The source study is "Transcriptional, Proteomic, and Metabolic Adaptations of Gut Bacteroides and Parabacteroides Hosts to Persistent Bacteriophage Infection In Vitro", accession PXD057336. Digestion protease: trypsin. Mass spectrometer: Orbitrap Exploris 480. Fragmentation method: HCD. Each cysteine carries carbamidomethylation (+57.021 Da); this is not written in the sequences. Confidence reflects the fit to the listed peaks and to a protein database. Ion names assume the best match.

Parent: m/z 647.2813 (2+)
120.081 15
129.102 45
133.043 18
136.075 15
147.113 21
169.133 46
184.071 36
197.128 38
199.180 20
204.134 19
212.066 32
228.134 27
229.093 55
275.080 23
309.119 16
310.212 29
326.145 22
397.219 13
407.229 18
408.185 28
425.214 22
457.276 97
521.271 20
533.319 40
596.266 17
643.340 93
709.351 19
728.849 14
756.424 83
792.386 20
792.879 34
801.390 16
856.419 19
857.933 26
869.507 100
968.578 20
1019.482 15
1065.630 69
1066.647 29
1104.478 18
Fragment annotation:
147.113,y1 +K
596.266,y5
709.351,y6 +I
856.419,y7 +F
1019.482,y8 +Y
275.080,b2 +CN
129.102,y1-H2O
133.043,a1
120.081,imm F
136.075,imm Y
Top candidate: CNYFIDGYNK - fairly confident, 90%
Mods: only the fixed ones
Chemical formula: C58H80N14O18S
Precursor mass error: -1.2 ppm
Explained intensity: 16%
Cleavages seen: 5 of 9
Residues the ladder does not order: C1-N2, D6-N9
Another precursor seems to contribute: NNPVLIGEPGVGK/2 at m/z 647.36, with y2 204.134, b2 229.093, b3 326.145, b4 425.214, y5 457.276, y7 643.340, y8 756.424, y9 869.507, y10 968.578, y11 1065.630